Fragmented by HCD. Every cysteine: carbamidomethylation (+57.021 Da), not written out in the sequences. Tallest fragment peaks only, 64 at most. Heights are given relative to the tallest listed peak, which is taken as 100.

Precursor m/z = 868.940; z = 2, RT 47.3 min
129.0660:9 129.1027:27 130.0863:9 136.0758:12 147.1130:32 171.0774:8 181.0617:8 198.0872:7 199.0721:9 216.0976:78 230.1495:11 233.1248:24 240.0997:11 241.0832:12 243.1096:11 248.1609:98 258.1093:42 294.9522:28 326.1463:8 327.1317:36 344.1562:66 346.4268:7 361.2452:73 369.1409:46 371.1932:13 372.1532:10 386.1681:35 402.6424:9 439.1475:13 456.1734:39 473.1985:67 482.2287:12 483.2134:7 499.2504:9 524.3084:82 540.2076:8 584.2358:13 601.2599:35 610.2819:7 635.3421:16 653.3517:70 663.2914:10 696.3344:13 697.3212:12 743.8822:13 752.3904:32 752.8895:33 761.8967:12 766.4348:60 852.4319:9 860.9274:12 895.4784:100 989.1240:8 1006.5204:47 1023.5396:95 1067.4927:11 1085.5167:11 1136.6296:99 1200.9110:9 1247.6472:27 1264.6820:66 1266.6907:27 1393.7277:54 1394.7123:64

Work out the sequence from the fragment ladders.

Charge 2+ and m/z 868.940 put the neutral mass of the precursor at 1735.865 Da.

Reading the y ions from the C-terminus, with water plus a proton (19.018) as the start:
y1 147.1130: +128.0952 = K
y2 248.1609: +101.0479 = T
y3 361.2452: +113.0843 = L/I
y4 524.3084: +163.0632 = Y
y5 653.3517: +129.0433 = E
y6 766.4348: +113.0831 = L/I
y7 895.4784: +129.0436 = E
y8 1023.5396: +128.0612 = Q
y9 1136.6296: +113.0900 = L/I
y10 1264.6820: +128.0524 = Q
y11 1393.7277: +129.0457 = E
MH+ exceeds the last y ion by 343.15, corresponding to residues not identified by this step

b-ion series, N-terminus onward, starting at 1.007 (a proton):
b2 216.0976: +215.0903 = a gap that fits N + T, or Q + S (order open)
b3 344.1562: +128.0586 = Q
b4 473.1985: +129.0423 = E
b5 601.2599: +128.0614 = Q

So far the sequence reads <gap 215.0903>QEQLQELEYLTK, with masses in place of the unread parts. Leu and Ile weigh the same, so both are written L.

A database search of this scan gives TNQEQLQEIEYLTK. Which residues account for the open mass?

215.0903 = TN (calculated 215.091)
The peptide's calculated mass is 1735.863 Da.

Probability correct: 99%
Peak labels: y7 (895.4784) | y9 (1136.6296) | y2 (248.1609) | y8 (1023.5396) | y4 (524.3084) | b2 (216.0976) | y3 (361.2452) | y5 (653.3517) | b4 (473.1985) | y10 (1264.6820) | b3 (344.1562) | y6 (766.4348) | y11 (1393.7277) | internal-QE (258.1093) | b4-NH3 (456.1734) | b3-NH3 (327.1317) | internal-QEQ (386.1681) | b5 (601.2599) | y12-H2O++ 13C (752.8895) | y12-H2O++ (752.3904) | y1 (147.1130) | y10-NH3 (1247.6472) | y1-H2O (129.1027) | y5-H2O (635.3421) | b6-H2O (696.3344) | internal-EQL (371.1932) | b5-NH3 (584.2358) | immonium Y (136.0758) | b6-NH3 (697.3212) | internal-NQ (243.1096) | internal-QE-H2O (240.0997) | b9-NH3 (1067.4927) | y2-H2O (230.1495) | internal-NQE (372.1532) | b2-NH3 (199.0721) | y1-NH3 (130.0863) | internal-QEQL (499.2504) | b3-H2O (326.1463) | b2-H2O (198.0872)